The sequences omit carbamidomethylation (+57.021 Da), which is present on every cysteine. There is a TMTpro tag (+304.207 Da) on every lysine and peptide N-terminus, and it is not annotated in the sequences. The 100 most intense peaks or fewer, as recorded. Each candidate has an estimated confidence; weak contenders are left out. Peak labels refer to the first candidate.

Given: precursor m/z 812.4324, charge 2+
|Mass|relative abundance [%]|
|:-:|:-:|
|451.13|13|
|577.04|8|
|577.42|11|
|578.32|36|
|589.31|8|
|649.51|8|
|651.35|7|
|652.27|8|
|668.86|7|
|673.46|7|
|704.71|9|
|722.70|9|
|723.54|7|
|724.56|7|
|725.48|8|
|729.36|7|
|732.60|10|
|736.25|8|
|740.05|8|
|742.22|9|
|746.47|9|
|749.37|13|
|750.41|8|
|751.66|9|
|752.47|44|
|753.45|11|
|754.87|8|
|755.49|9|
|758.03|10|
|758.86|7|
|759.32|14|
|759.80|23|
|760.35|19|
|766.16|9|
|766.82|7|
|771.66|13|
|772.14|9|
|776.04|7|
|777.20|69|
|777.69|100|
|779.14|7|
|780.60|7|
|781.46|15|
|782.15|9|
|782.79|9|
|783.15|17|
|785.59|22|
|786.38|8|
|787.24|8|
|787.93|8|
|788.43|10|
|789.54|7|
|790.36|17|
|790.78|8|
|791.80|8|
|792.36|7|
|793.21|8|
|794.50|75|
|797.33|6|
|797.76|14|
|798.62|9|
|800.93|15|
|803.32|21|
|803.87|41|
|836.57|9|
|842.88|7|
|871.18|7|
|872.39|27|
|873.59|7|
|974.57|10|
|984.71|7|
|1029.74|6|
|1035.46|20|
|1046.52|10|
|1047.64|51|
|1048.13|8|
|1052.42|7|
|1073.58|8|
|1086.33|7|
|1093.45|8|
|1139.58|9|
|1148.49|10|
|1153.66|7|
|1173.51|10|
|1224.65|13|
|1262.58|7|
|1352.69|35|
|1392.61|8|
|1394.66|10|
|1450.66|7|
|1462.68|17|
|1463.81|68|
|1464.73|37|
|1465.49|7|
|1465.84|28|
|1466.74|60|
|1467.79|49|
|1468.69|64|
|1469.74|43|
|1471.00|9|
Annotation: 589.31 b3, 752.47 b4, 753.45 b4 isotope, 803.87 prec-H2O++, 872.39 y7, 1035.46 y8, 1052.42 b6, 1148.49 y9, 1153.66 b7, 1224.65 b8, 1262.58 y10, 1352.69 b9
Potential peptides: {"GNLYWNTAQPR": "probable, 90%"}
Formula: C67[13C]7H111N19[15N]2O20; Intensity explained: 14%; Bonds covered: 8 of 10; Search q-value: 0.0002; Observed mass: 1622.850 Da; Stretches of unproven order: W5-N6, P10-R11

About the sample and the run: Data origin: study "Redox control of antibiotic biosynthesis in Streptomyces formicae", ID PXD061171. Sample source (organism): Streptomyces formicae. Experimental condition: material: whole-cell biomass; medium: SFM agar; time: 5 days growth. Digestion of the proteins employed trypsin. The spectra come from Orbitrap Eclipse, and fragmentation was by CID. The fragment scans are low resolution (about ±0.5 m/z).